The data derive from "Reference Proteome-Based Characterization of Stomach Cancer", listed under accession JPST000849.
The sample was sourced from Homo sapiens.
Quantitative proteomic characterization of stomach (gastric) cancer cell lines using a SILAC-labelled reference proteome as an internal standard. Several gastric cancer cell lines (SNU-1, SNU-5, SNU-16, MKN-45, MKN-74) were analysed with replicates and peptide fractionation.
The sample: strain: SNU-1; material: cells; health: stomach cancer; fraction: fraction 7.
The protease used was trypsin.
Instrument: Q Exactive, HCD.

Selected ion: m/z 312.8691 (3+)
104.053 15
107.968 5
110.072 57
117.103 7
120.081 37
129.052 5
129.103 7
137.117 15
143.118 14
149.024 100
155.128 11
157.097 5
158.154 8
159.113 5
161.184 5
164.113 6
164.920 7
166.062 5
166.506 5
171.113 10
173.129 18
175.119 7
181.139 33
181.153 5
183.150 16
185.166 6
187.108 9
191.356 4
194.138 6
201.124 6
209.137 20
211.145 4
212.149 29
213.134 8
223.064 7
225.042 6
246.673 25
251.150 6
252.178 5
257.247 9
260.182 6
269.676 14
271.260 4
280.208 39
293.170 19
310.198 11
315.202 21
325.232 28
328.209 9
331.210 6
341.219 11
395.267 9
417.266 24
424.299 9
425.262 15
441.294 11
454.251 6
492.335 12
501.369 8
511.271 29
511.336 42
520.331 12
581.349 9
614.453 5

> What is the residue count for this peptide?
Number of residues: 7.

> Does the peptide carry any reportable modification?
Yes, report a heavy SILAC label on R2 and a heavy SILAC label on R7.

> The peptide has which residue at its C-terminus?
R = arginine.

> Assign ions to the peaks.
110.072 → imm H
120.081 → imm F
164.113 → y1-NH3
181.139 → y1
209.137 → y3^2+
280.208 → y2
293.170 → b2-NH3
310.198 → b2
395.267 → y6^2+
417.266 → y3
520.331 → b4

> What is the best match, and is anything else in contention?
FR(+6)PLHVR(+6)
P(correct): 0.98